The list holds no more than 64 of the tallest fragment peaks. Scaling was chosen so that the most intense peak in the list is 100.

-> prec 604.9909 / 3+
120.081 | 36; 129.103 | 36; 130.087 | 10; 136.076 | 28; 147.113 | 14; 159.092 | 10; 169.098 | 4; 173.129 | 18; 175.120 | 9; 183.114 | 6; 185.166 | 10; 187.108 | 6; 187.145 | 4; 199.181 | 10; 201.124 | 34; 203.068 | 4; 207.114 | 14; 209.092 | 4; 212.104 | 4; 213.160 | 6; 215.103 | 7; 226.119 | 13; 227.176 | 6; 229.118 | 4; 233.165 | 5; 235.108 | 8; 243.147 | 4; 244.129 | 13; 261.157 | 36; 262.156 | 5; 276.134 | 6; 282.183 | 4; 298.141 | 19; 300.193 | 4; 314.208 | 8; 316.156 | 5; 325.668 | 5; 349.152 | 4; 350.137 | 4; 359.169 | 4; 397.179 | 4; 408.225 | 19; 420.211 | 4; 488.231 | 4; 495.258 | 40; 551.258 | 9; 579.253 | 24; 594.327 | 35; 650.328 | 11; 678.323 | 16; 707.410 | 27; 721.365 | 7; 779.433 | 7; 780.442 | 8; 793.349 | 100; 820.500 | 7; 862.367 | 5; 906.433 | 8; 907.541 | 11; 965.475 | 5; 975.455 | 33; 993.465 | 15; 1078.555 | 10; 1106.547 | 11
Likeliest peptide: SRDGYVDISLLVSFNK (near certain, 99%)
Molecular formula: C81H129N21O26 | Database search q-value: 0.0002 | Protein's organism: Homo sapiens | Precursor neutral mass: 1811.951 Da
Fragment assignments:
y1 +K	147.11
y2 +N	261.16
y3 +F	408.23
y4 +S	495.26
y5 +V	594.33
y6 +L	707.41
y7 +L	820.50
b3 +SRD	359.17
b5 +GY	579.25
b6 +V	678.32
b7 +D	793.35
b7++	397.18
b8 +I	906.43
b9 +S	993.47
b10 +L	1106.55
y1-H2O	129.10
y1-NH3	130.09
y2-H2O	243.15
y2-NH3	244.13
b9-H2O	975.46
b9-H2O++	488.23
a5	551.26
a6	650.33
a9	965.48
a10	1078.56
internal VS-H2O	169.10
internal IS-CO	173.13
internal IS-H2O	183.11
internal LV-CO	185.17
internal VS	187.11
internal LL-CO	199.18
internal IS	201.12
internal SF-CO	207.11
internal LV	213.16
internal VD	215.10
internal LL	227.18
internal DI	229.12
internal SF	235.11
internal LVS-H2O	282.18
internal LVS	300.19
internal ISL	314.21
internal SFN	349.15
immonium F	120.08
immonium Y	136.08

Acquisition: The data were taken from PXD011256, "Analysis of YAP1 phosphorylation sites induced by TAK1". The origin of the sample is Homo sapiens. Sample conditions: strain: HEK293T; material: cells; genotype: Flag-YAP with HA-TAK1 overexpression; extract: anti-Flag immunoprecipitate (YAP). Proteins were subjected to digestion with trypsin. Instrument used: LTQ Orbitrap Elite. Fragmentation used: HCD.